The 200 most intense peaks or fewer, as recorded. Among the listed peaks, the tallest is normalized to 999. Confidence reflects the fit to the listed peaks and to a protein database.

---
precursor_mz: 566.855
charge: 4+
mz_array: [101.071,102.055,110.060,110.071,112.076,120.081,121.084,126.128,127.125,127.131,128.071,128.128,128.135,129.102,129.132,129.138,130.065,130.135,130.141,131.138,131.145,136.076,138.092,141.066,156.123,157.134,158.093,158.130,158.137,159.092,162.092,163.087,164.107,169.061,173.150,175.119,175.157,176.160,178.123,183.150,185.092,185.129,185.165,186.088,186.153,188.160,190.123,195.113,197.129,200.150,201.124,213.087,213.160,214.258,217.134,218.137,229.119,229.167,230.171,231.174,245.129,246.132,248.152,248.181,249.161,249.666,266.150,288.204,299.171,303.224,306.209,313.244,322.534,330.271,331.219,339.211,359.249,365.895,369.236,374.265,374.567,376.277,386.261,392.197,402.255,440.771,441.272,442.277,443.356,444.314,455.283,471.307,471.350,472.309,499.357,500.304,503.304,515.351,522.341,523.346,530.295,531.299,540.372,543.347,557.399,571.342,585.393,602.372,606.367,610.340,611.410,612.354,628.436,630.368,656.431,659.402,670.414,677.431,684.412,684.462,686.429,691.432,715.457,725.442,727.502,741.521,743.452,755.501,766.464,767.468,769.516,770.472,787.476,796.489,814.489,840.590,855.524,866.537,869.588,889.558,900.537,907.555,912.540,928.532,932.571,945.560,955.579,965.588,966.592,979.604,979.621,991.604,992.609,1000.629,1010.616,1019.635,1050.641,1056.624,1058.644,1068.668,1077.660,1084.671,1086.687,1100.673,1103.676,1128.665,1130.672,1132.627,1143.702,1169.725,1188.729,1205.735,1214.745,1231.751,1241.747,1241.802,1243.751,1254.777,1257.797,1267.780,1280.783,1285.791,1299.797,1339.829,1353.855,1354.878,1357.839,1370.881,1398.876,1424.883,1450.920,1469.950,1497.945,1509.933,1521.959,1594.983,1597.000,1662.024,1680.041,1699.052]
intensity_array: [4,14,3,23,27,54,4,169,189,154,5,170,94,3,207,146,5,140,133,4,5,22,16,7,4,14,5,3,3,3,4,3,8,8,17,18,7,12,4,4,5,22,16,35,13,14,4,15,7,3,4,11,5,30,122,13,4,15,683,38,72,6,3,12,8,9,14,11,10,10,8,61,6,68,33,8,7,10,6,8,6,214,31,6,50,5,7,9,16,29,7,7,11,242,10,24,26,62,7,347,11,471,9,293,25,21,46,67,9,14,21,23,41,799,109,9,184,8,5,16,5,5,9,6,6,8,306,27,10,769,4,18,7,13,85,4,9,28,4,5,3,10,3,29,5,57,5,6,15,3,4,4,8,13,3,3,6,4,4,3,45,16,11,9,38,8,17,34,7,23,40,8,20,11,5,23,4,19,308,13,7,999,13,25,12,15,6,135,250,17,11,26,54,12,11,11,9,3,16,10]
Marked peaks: 376.277 [y1+], 523.346 [y2+], 670.414 [y3+], 767.468 [y4+], 866.537 [y5+], 979.621 [y6+], 1450.920 [y8+], 1521.959 [y9+], 331.219 [b1+], 402.255 [b2+], 531.299 [b3+], 630.368 [b4+], 743.452 [b5+], 814.489 [b6+], 928.532 [b7+], 1285.791 [b8+], 1398.876 [b9+], 1497.945 [b10+], 1594.983 [b11+], 359.249 [y1-NH3+], 612.354 [b4-H2O+], 725.442 [b5-H2O+], 1267.780 [b8-H2O+], 691.432 [b9-NH3++], 303.224 [a1+], 374.265 [a2+], 503.304 [a3+], 602.372 [a4+], 715.457 [a5+], 900.537 [a7+], 1257.797 [a8+], 1370.881 [a9+], 1469.950 [a10+], 157.134 [internal-LA-CO], 158.093 [internal-AN-CO], 185.129 [internal-LA], 185.165 [internal-VL-CO], 186.088 [internal-AN], 197.129 [internal-VP], 201.124 [internal-EV-CO], 213.160 [internal-VL], 217.134 [internal-PF-CO], 229.119 [internal-EV], 245.129 [internal-PF], 299.171 [internal-LAN], 392.197 [internal-PFF], 443.356 [internal-K[TMT6plex]I-CO], 444.314 [internal-NK[TMT6plex]-CO], 471.350 [internal-K[TMT6plex]I], 472.309 [internal-NK[TMT6plex]], 543.347 [internal-ANK[TMT6plex]], 585.393 [internal-NK[TMT6plex]I], 656.431 [internal-LANK[TMT6plex]], 684.462 [internal-NK[TMT6plex]IV], 102.055 [imm. E], 120.081 [imm. F], 230.171 [intact tag], 126.128 [tag reporter], 127.125 [tag reporter], 127.131 [tag reporter], 128.128 [tag reporter], 128.135 [tag reporter], 129.132 [tag reporter], 129.138 [tag reporter], 130.135 [tag reporter], 130.141 [tag reporter], 131.138 [tag reporter], 131.145 [tag reporter], 121.084 [imm. F 13C], 158.137 [internal-LA-CO 13C], 218.137 [internal-PF-CO 13C], 231.174 [intact tag 13C], 246.132 [internal-PF 13C]
Best match: [TMT6plex]-TAEVLANK[TMT6plex]IVPFFK[TMT6plex] (confident)
Mods: a TMT 6/10/11-plex tag on the N-terminus, a TMT 6/10/11-plex tag on K8 and a TMT 6/10/11-plex tag on K14
Chemical formula: C100[13C]12H181N20[15N]3O25
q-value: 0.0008
Organism: Homo sapiens
Order taken from the database: none

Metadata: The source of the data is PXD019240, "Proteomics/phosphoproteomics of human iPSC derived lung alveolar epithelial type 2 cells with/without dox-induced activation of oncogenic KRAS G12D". The sample comes from Homo sapiens. Sample details: strain: iPSC line with NKX2-1 GFP and SFTPC tdTomato reporters; material: iPSC-derived alveolar epithelial type 2 cells; genotype: doxycycline-inducible KRAS G12D in AAVS1; extract: whole proteome; tmt mix: doxycycline vs vehicle. Digestion enzyme: trypsin. Note that the instrument was Q Exactive HF-X. Fragment peaks have been charge-reduced to 1+ wherever their charge could be determined.